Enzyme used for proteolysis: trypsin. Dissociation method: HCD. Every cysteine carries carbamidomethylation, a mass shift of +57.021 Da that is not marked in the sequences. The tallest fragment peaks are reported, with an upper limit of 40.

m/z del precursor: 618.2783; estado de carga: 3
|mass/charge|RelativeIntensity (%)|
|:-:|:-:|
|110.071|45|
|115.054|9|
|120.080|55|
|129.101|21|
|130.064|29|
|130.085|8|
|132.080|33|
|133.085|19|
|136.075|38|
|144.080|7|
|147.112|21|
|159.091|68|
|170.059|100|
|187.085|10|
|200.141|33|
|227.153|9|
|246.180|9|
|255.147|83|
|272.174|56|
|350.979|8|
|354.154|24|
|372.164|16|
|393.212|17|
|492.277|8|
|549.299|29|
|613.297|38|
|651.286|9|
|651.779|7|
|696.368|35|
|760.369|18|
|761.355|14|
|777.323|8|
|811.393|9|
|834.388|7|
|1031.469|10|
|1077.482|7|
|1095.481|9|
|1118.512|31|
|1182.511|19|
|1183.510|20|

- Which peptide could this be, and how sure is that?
  WLSFHSGYDFGYM[Oxidation]VK
Estimated probability: 99%

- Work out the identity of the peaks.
  147.11 y1, 246.18 y2, 393.21 y3, 613.30 y5, 760.37 y6, 1095.48 y9, 1182.51 y10, 777.32 y13++, 129.10 y1-H2O, 130.09 y1-NH3, 492.28 y4-CH4SO, 549.30 y5-CH4SO, 696.37 y6-CH4SO, 811.39 y7-CH4SO, 1077.48 y9-H2O, 1118.51 y10-CH4SO, 651.29 y11-H2O++, 651.78 y11-NH3++, 272.17 a2, 354.15 int SFH-H2O, 372.16 int SFH, 110.07 H immonium, 120.08 F immonium, 136.08 Y immonium, 159.09 W immonium, 1183.51 y10 13C

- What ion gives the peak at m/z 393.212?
  At m/z 393.212 the ion is y3, which denotes the last 3 residues (MVK), charge 1+.

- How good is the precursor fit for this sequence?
  theoretical_mz=618.2836; error=-8.6 ppm.